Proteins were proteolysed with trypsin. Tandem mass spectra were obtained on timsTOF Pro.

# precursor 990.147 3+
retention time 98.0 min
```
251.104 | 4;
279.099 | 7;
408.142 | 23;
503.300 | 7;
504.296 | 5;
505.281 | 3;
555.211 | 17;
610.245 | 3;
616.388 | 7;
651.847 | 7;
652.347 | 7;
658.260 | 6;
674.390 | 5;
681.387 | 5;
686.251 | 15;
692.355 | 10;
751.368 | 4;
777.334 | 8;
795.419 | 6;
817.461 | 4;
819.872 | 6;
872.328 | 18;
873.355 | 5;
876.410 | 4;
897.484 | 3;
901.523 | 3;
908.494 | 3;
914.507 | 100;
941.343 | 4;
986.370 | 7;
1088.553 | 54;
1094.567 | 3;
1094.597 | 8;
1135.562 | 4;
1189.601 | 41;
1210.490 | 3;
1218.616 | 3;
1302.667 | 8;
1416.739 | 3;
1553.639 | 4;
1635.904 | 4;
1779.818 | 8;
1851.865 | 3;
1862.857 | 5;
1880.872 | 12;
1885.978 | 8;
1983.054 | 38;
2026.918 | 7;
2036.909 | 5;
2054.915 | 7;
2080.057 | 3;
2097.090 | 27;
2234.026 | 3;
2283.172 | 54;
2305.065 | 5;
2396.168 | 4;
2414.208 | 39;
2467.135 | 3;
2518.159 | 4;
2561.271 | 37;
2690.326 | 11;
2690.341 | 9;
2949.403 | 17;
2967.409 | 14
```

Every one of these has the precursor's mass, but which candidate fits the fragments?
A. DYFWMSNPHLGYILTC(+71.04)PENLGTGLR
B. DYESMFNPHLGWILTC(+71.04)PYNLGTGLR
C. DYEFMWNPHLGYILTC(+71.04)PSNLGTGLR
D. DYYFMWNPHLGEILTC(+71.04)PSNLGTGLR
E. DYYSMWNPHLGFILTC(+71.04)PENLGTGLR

C, DYEFMWNPHLGYILTC(+71.04)PSNLGTGLR.

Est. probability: 99%
Fragment ions: 251.104 = a2; 279.099 = b2; 408.142 = b3; 503.300 = y5; 555.211 = b4; 616.388 = y6; 651.847 = y12++; 652.347 = y12++ M+1; 658.260 = a5; 686.251 = b5; 777.334 = b12++; 817.461 = y8; 872.328 = b6; 897.484 = y9-NH3; 914.507 = y9; 986.370 = b7; 1088.553 = y10; 1189.601 = y11; 1302.667 = y12; 1553.639 = b12; 1779.818 = b14; 1862.857 = b15-H2O; 1880.872 = b15; 1885.978 = y17; 1983.054 = y18; 2026.918 = a16; 2036.909 = b16-H2O; 2054.915 = b16; 2080.057 = y19-NH3; 2097.090 = y19; 2283.172 = y20; 2414.208 = y21; 2561.271 = y22; 2690.326 = y23